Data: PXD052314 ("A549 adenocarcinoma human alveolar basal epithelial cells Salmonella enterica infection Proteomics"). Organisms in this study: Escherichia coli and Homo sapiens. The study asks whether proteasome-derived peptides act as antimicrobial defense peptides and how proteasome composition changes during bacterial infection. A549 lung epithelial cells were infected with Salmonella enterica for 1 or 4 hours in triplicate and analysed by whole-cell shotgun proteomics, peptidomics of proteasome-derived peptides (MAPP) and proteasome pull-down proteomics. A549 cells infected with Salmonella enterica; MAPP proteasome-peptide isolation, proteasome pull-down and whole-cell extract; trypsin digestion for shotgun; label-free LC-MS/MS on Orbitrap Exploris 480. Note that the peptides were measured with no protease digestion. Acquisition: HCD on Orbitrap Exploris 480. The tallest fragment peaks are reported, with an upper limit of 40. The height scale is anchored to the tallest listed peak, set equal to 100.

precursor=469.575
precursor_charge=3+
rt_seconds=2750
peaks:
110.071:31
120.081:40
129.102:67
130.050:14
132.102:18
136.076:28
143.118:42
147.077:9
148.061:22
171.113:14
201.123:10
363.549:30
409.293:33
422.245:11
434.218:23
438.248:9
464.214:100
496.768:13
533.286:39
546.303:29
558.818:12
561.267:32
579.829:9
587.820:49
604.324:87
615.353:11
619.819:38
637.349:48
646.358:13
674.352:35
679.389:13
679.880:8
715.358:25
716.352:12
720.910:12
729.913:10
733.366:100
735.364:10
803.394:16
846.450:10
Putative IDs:
#1 KGDYPLEAVRMQ - 99%
Modifications: none; Elemental formula: C61H99N17O19S; Explained intensity: 52%; Backbone bonds with an ion: 7 of 11; Residues whose order the peaks leave open: K1-Y4, R10-M11
Assignments: 147.077 -> y1, 434.218 -> y3, 533.286 -> y4, 604.324 -> y5, 733.366 -> y6, 846.450 -> y7, 464.214 -> b4, 561.267 -> b5, 674.352 -> b6, 803.394 -> b7, 130.050 -> y1-NH3, 715.358 -> y6-H2O, 646.358 -> a6, 143.118 -> internal AV-CO, 171.113 -> internal AV, 136.076 -> immonium Y